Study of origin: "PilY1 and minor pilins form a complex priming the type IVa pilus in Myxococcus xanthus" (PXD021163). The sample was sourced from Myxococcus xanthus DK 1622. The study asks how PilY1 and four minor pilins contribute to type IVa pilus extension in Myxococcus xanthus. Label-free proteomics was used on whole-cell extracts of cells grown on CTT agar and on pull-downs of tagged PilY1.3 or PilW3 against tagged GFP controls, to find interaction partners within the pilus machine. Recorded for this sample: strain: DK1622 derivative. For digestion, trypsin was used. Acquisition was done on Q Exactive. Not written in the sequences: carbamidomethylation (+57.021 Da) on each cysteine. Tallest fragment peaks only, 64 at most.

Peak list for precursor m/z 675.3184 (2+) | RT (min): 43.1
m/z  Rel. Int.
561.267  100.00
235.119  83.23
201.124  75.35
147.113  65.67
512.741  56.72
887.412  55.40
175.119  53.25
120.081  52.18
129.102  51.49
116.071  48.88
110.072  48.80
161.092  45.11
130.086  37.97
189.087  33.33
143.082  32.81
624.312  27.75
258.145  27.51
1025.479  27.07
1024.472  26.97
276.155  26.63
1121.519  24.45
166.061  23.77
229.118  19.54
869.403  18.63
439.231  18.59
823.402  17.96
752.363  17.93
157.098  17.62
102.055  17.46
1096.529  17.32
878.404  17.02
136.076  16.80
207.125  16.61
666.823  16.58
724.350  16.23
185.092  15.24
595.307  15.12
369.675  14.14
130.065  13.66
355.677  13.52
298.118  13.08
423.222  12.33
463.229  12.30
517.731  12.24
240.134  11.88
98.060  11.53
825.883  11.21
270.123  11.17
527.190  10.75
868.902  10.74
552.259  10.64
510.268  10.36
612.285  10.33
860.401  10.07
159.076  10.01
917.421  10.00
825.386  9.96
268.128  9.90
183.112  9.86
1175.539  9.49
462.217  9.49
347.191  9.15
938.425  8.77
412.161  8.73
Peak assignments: 102.055 (Imm-E), 110.072 (Imm-H), 120.081 (Imm-F), 129.102 (y1-H2O), 130.086 (y1-NH3), 136.076 (Imm-Y), 147.113 (y1), 201.124 (a2), 207.125 (internal PH-CO), 229.118 (b2), 235.119 (internal PH), 258.145 (y2-H2O), 276.155 (y2), 423.222 (y3), 463.229 (b4), 512.741 (y8 2+), 552.259 (y9-H2O 2+), 561.267 (y9 2+), 595.307 (y5), 724.350 (y6), 869.403 (y7-H2O), 887.412 (y7), 1024.472 (y8), 1121.519 (y9)
Rank 1: DLPHYEATFEK
Confidence in the match: 0.90
Chemical formula: C62H88N14O20 | Bond coverage: 8 of 10 | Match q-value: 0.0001 | Protein: UDP-N-acetylmuramate:L-alanyl-gamma-D-glutamyl-meso-diaminopimelate ligase (mpl, Q1DB17) | Residues: 198-208 | Species: Myxococcus xanthus | Residues the ladder does not order: D1-L2, A7-T8
Probable co-eluting peptide: STPSTVESHAFTSVEDAEK [z=3] - 189.087 (b2), 347.191 (y3), 462.217 (y4), 878.404 (y8), 1025.479 (y9)